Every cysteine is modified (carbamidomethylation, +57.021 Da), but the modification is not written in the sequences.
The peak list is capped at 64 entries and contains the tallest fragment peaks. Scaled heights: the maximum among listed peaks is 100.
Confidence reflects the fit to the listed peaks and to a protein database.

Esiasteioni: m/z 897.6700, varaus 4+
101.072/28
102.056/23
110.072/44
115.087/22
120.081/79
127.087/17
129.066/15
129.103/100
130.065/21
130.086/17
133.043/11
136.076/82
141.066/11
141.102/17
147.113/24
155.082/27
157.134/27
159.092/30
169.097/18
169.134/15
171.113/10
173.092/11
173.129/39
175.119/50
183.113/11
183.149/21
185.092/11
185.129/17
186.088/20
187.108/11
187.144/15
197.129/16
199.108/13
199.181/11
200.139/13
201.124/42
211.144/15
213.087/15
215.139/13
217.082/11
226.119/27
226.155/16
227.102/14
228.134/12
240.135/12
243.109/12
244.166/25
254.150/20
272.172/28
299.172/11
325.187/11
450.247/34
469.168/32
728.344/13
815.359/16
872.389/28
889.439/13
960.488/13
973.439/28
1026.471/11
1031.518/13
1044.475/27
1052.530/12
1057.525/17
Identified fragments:
y(1) +R	175.119
y(4) +GFA	450.247
y(6) +YD	728.344
y(8) +GS	872.389
y(9) +T	973.439
y(10) +A	1044.475
y(10)-H2O	1026.471
b(5)-H2O	469.168
a(1)	102.056
int(GGQ)	243.109
imm. Q	101.072
imm. F	120.081
imm. Y	136.076
imm. W	159.092
Interpretation: EGGQDVPSNKDVTSLDWNSEGTLLATGSYDGFAR picked at isotope +1 (prob. 0.55); else other (prob. 0.45)

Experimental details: Organism of origin: Homo sapiens. Conditions of this sample: material: peripheral blood mononuclear cells; treatment: untreated control; extract: nuclear proteins; method: Q Exactive LC-MS/MS. The digestion used trypsin. Fragmentation used: HCD.